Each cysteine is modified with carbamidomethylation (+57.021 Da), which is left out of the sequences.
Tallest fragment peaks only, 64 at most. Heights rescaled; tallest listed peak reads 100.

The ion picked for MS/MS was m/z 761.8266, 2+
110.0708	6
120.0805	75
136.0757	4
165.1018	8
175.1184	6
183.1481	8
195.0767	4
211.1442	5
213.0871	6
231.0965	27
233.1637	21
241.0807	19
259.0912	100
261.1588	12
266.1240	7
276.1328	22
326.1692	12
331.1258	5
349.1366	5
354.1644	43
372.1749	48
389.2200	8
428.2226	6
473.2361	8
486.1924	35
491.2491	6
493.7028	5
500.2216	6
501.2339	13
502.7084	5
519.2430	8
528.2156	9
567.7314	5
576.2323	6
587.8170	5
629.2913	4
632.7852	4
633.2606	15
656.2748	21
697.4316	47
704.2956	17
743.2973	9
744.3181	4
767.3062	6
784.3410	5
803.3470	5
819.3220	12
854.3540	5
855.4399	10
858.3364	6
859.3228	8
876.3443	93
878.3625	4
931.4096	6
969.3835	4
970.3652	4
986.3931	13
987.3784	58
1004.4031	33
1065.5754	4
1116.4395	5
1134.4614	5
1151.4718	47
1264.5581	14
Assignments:
349.1366	y3
486.1924	y4
633.2606	y5
704.2956	y6
819.3220	y7
876.3443	y8
1004.4031	y9
502.7084	y9++
1151.4718	y10
1264.5581	y11
632.7852	y11++
259.0912	b2
372.1749	b3
519.2430	b4
331.1258	y3-H2O
858.3364	y8-H2O
859.3228	y8-NH3
986.3931	y9-H2O
987.3784	y9-NH3
493.7028	y9-H2O++
567.7314	y10-NH3++
241.0807	b2-H2O
354.1644	b3-H2O
501.2339	b4-H2O
629.2913	b5-H2O
231.0965	a2
491.2491	a4
233.1637	int. LF-CO
261.1588	int. LF
266.1240	int. HQ
276.1328	int. FQ
389.2200	int. LFQ
500.2216	int. FHQS
110.0708	imm H
120.0805	imm F
Top candidate: EELFQGDAFHQSD (0.99)
Error: +0.9 ppm; Matched intensity: 78%; Bond coverage: 9 of 12; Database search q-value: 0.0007; Source protein: Glucose-6-phosphate 1-dehydrogenase (G6PD, P11413); Taxon: Homo sapiens; Precursor neutral mass: 1521.639 Da; Cleavage: one end was not made by the enzyme; Residues whose order the peaks leave open: Q11-D13

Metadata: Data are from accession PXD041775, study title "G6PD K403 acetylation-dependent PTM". The sample was sourced from Homo sapiens. Sample details: strain: HEK293T; material: immunoprecipitated Flag-tagged G6PD (gel band); extract: anti-Flag immunoprecipitation, in-gel tryptic digest. Peptides were generated by digestion with trypsin. How were the spectra acquired? On Q Exactive, using HCD.